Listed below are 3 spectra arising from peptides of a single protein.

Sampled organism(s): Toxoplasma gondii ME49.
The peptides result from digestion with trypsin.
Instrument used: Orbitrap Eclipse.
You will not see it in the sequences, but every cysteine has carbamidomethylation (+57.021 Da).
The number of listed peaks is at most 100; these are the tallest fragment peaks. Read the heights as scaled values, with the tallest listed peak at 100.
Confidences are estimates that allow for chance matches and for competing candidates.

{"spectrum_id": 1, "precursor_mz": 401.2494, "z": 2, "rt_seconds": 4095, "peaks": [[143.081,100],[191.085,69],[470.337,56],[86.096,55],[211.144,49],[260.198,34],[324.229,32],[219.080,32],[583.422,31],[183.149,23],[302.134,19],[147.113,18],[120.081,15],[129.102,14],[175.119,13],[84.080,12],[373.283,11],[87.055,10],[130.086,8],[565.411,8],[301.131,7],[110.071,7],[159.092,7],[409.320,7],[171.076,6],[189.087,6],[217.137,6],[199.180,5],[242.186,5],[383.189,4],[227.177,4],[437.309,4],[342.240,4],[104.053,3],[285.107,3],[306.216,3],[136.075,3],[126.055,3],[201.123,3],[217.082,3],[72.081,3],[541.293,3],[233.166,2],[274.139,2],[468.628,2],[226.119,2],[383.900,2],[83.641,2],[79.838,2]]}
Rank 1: SMLPLLK
Match confidence: 99%
Labelled peaks: y1+ +K = 147.11 | y2+ +L = 260.20 | y3+ +L = 373.28 | y4+ +P = 470.34 | y5+ +L = 583.42 | b2+ +SM = 219.08 | y1-H2O+ = 129.10 | y1-NH3+ = 130.09 | y2-H2O+ = 242.19 | a2+ = 191.09 | int. LP-CO = 183.15 | int. LL-CO = 199.18 | int. LP = 211.14 | int. LL = 227.18 | int. LPL = 324.23 | imm. K-NH3 = 84.08 | imm. L/I = 86.10 | imm. M = 104.05

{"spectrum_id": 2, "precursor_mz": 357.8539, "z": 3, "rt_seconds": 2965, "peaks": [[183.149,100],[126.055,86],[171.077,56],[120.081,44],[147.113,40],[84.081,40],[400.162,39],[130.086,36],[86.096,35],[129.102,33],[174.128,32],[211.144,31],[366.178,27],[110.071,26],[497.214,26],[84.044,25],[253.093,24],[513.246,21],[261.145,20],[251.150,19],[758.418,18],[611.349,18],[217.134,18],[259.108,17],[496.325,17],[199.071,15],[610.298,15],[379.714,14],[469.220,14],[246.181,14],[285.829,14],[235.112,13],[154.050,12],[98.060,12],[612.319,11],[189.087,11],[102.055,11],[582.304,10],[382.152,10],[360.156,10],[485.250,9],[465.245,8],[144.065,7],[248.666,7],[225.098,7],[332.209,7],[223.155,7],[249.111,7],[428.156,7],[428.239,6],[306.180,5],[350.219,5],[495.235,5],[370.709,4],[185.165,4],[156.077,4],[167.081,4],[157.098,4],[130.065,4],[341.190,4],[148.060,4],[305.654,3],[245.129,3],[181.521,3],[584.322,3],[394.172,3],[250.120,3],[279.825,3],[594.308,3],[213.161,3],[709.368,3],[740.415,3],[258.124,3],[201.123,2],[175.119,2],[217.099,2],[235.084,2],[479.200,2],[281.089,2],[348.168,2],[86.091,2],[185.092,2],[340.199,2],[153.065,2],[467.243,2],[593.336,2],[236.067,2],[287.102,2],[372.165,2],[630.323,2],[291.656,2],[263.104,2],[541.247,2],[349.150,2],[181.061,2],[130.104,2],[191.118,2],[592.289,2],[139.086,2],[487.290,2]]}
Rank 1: ESPFDHLVK
Match confidence: 99%
Labelled peaks: y1+ +K = 147.11 | y2+ +V = 246.18 | y4+ +HL = 496.33 | y4++ = 248.67 | y5+ +D = 611.35 | y5++ = 306.18 | y6+ +F = 758.42 | y6++ = 379.71 | y7++ +P = 428.24 | y7+++ = 285.83 | y1-H2O+ = 129.10 | y1-NH3+ = 130.09 | y5-H2O+ = 593.34 | y6-H2O+ = 740.42 | y6-H2O++ = 370.71 | b2-H2O+ = 199.07 | a1+ = 102.06 | a2+ = 189.09 | int. HLV = 350.22 | int. PFD = 360.16 | int. DHL = 366.18 | int. FDH = 400.16 | int. DHLV = 465.25 | int. PFDH = 497.21 | int. FDHL = 513.25 | int. PFDHL = 610.30 | int. PFDHLV = 709.37 | imm. E-H2O = 84.04 | imm. K-NH3 = 84.08 | imm. L/I = 86.10 | imm. H = 110.07 | imm. F = 120.08 | y1-H2O+ 13C = 130.10

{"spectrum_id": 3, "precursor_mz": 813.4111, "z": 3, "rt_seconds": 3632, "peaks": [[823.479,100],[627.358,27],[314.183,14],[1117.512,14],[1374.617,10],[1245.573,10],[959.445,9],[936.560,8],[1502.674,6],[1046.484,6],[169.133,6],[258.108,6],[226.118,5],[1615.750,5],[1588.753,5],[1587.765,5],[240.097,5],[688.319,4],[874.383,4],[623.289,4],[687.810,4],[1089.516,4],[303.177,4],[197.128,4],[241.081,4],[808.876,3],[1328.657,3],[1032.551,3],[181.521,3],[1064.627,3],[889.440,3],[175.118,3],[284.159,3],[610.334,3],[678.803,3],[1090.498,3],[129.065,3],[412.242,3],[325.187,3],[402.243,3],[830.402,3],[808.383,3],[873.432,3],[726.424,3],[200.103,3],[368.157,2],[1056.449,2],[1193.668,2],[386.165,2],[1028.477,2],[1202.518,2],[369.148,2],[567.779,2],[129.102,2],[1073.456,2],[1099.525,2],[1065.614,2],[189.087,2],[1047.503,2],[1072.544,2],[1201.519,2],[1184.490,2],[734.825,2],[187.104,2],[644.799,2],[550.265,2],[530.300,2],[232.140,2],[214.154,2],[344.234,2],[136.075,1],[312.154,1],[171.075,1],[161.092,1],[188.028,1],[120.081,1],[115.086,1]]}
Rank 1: STIQDREESAQEQLPVPQVAGR
Match confidence: 99%
Labelled peaks: y1+ +R = 175.12 | y2+ +G = 232.14 | y3+ +A = 303.18 | y4+ +V = 402.24 | y5+ +Q = 530.30 | y6+ +P = 627.36 | y6++ = 314.18 | y7+ +V = 726.42 | y8+ +P = 823.48 | y8++ = 412.24 | y9+ +L = 936.56 | y10+ +Q = 1064.63 | y11+ +E = 1193.67 | b2+ +ST = 189.09 | b7+ = 830.40 | b8+ +E = 959.45 | b9+ +S = 1046.48 | b10+ +A = 1117.51 | b11+ +Q = 1245.57 | b11++ = 623.29 | b12+ +E = 1374.62 | b12++ = 687.81 | b13+ +Q = 1502.67 | b14+ +L = 1615.75 | b14++ = 808.38 | y6-NH3+ = 610.33 | b2-H2O+ = 171.08 | b3-H2O+ = 284.16 | b9-H2O+ = 1028.48 | b12-H2O++ = 678.80 | a2+ = 161.09 | a10+ = 1089.52 | a14+ = 1587.77 | int. AG = 129.07 | int. PV-CO = 169.13 | int. PV = 197.13 | int. AQ = 200.10 | int. PQ = 226.12 | int. QE-H2O = 240.10 | int. QE = 258.11 | int. VPQ = 325.19 | int. QEQ-H2O = 368.16 | int. QEQ = 386.17

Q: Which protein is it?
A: Alpha-galactosidase (TGME49_254880, S8FD94).

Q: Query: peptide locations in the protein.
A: SMLPLLK (56-62), STIQDREESAQEQLPVPQVAGR (487-508), ESPFDHLVK (572-580).

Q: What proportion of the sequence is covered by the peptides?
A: 5% of the protein: 38 of 747 residues.